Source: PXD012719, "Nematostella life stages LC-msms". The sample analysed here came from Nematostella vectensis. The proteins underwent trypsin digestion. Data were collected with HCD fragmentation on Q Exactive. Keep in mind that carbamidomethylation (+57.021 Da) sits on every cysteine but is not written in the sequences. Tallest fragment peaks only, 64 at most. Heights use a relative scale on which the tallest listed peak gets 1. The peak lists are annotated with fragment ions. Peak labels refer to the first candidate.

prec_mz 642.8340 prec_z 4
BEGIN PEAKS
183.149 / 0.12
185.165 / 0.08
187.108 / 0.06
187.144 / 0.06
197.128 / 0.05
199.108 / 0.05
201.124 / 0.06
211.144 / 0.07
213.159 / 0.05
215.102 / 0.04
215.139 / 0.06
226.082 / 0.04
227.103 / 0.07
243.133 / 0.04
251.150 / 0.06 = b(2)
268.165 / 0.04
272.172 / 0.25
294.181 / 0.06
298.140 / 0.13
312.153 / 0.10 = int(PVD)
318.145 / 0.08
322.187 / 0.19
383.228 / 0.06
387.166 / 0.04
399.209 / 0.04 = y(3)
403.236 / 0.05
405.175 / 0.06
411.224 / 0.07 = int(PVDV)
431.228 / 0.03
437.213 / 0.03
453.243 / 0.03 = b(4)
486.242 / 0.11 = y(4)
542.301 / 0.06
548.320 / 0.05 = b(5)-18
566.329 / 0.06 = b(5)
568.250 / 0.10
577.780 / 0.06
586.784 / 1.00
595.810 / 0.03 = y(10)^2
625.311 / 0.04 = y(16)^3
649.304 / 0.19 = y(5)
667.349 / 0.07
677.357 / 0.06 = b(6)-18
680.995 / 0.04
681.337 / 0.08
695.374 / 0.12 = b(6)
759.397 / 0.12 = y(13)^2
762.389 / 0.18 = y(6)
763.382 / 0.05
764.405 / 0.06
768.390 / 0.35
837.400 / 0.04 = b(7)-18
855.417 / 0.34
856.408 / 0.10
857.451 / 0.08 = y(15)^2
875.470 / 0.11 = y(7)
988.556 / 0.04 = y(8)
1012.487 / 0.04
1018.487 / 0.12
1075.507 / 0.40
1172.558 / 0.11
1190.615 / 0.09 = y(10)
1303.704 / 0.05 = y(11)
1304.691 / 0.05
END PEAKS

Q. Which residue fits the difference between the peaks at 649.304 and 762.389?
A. The gap amounts to 113.085; the matching residue is leucine or isoleucine (L/I) at residue mass 113.084.

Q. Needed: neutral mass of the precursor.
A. Subtract 1.00728 from the m/z and multiply the result by 4: 2567.307 Da.

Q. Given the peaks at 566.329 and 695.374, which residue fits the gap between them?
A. The residue mass of glutamate (E) is 129.043, which matches the gap of 129.045.

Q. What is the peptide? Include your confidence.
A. {"LHTTLECPVDVLDSLLLYSSHR": "confident, 99%"}